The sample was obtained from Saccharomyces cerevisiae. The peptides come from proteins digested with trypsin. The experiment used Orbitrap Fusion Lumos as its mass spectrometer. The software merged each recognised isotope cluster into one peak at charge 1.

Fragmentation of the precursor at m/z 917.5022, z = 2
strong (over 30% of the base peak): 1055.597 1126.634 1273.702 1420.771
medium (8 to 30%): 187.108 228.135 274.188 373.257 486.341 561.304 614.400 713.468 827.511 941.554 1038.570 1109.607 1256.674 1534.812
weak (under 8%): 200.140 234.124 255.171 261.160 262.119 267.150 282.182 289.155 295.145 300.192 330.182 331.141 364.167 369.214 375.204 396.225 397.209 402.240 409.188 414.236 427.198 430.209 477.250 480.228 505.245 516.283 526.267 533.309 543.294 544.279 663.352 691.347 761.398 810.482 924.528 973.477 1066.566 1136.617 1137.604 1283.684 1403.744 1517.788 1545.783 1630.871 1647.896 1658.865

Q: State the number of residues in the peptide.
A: 16 residues long.

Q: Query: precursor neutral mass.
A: Evaluating 2 × (m/z − 1.00728) gives 1832.990 Da.

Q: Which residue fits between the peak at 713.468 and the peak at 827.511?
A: gap=114.043; residue=asparagine (N); residue mass=114.043

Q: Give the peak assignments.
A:
274.188 y2 +VR
373.257 y3 +V
486.341 y4 +L
614.400 y5 +Q
713.468 y6 +V
827.511 y7 +N
941.554 y8 +N
1055.597 y9 +N
1126.634 y10 +A
1273.702 y11 +F
1420.771 y12 +F
1534.812 y13 +N
1647.896 y14 +L
187.108 b2 +SV
300.192 b3 +L
414.236 b4 +N
561.304 b5 +F
810.482 y7-NH3
924.528 y8-NH3
1038.570 y9-NH3
1109.607 y10-NH3
1256.674 y11-NH3
1403.744 y12-NH3
1517.788 y13-NH3
1630.871 y14-NH3
282.182 b3-H2O
396.225 b4-H2O
397.209 b4-NH3
543.294 b5-H2O
544.279 b5-NH3
691.347 b6-NH3
761.398 b7-H2O
533.309 a5
200.140 int(LN-CO)
228.135 int(LN)
234.124 int(NF-CO)
262.119 int(NF)
267.150 int(FF-CO)
295.145 int(FF)
375.204 int(LNF)
409.188 int(NFF)
480.228 int(NFFA)

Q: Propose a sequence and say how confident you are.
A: SVLNFFANNNVQLVVR (0.99)

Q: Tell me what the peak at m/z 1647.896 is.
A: m/z 1647.896 represents y14, namely the last 14 residues (LNFFANNNVQLVVR), charge 1+.